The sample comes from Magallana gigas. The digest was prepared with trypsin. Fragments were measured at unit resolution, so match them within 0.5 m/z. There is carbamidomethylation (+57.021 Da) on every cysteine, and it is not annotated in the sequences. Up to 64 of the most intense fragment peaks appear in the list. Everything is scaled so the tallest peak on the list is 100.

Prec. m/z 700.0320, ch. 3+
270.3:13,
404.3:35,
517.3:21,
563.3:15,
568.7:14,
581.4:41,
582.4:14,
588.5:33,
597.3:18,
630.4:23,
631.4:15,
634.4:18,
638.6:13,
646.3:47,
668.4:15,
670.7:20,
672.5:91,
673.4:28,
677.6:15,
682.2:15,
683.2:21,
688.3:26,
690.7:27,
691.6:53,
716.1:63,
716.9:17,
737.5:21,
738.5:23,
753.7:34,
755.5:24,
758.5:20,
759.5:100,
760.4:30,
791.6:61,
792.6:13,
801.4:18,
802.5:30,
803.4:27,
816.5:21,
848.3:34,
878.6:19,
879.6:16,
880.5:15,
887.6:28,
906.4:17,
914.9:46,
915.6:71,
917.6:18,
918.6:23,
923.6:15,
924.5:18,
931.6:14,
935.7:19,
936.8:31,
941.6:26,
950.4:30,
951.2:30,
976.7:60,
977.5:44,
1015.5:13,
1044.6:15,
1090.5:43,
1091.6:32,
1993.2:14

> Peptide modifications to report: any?
None to report.

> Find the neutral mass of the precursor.
In daltons, 2097.074, from (m/z − 1.00728) × 3.

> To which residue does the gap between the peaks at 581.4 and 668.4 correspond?
Difference 87.0, in line with serine (S) (residue mass 87.0).

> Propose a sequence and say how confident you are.
VVAPTISSPACQEQLIDAAK
P(correct): 99%
Alternatives: n/a

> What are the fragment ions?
{"b3": 270.3, "y4": 404.3, "y5": 517.3, "b6-H2O": 563.3, "b6": 581.4, "b6 13C": 582.4, "y10^2": 588.5, "y6": 630.4, "b7": 668.4, "b13^2": 670.7, "y12^2": 672.5, "y13^2": 716.1, "b8-H2O": 737.5, "b8": 755.5, "y7": 758.5, "y14^2": 759.5, "b15^2": 791.6, "b16^2": 848.3, "y8": 887.6, "y17^2": 914.9, "b10": 923.6, "y18^2": 950.4, "b19^2": 976.7, "y9": 1015.5}

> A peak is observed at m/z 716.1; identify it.
Ion: y13^2. m/z: 716.1. Corresponds to the last 13 residues (SPACQEQLIDAAK), charge 2+.

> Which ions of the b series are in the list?
b3, b6, b7, b8, b10, b13, b15, b16 and b19.

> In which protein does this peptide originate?
Talin-1 (A0A8W8NQ89), residues 709 to 728 (other genes whose proteins hold it: 5).

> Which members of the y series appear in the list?
y4, y5, y6, y7, y8, y9, y10, y12, y13, y14, y17 and y18.